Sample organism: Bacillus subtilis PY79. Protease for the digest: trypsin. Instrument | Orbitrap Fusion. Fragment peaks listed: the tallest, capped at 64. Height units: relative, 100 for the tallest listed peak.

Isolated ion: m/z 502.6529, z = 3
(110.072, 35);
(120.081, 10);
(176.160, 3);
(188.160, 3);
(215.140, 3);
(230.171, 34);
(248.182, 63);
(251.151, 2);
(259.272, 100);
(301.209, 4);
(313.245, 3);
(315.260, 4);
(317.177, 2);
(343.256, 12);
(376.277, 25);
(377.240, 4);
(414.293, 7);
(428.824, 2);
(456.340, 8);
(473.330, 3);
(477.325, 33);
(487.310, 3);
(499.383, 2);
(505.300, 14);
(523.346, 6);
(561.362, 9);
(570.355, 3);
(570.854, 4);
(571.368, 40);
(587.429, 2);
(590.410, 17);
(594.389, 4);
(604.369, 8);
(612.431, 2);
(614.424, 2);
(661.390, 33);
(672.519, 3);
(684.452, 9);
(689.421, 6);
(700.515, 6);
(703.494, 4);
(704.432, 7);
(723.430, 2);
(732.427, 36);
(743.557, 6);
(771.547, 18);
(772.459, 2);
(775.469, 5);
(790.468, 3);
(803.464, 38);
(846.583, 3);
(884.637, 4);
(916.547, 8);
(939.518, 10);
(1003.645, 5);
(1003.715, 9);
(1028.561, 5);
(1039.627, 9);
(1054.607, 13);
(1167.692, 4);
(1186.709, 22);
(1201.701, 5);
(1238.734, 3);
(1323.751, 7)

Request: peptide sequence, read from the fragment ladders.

Precursor neutral mass is 1504.937 Da (m/z 502.6529, charge state 3+).

y series (read from the C-terminus; start 19.018, water plus a proton):
y1 376.277: +357.259 = K(+229.16)
y2 477.325: +101.048 = T
y3 590.410: +113.085 = L/I
y4 703.494: +113.084 = L/I
MH+ exceeds the last y ion by 802.45, corresponding to a gap that this step does not resolve

b ladder, read from the N-terminal end, beginning with a proton (1.007):
b1 377.240: +376.233 = F with the terminal +229.16
b2 505.300: +128.060 = Q
b3 604.369: +99.069 = V
b4 661.390: +57.021 = G
b5 732.427: +71.037 = A
b6 803.464: +71.037 = A
b7 916.547: +113.083 = L/I
Spacing between the final b ion and MH+ minus water: 571.39 = a gap that this step does not resolve

Peptide matched to the spectrum: [+229.1629]-FQVGAALLTK[+229.1629], computed mass 1504.938 Da. The masses do not tell L from I, so that choice is not read from the ladders.

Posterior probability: 0.99
Fragment ions: y1 376.277; y2 477.325; y3 590.410; y4 703.494; b1 377.240; b2 505.300; b3 604.369; b4 661.390; b5 732.427; b6 803.464; b7 916.547; a5 704.432; a6 775.469; imm. F 120.081; tag ion 230.171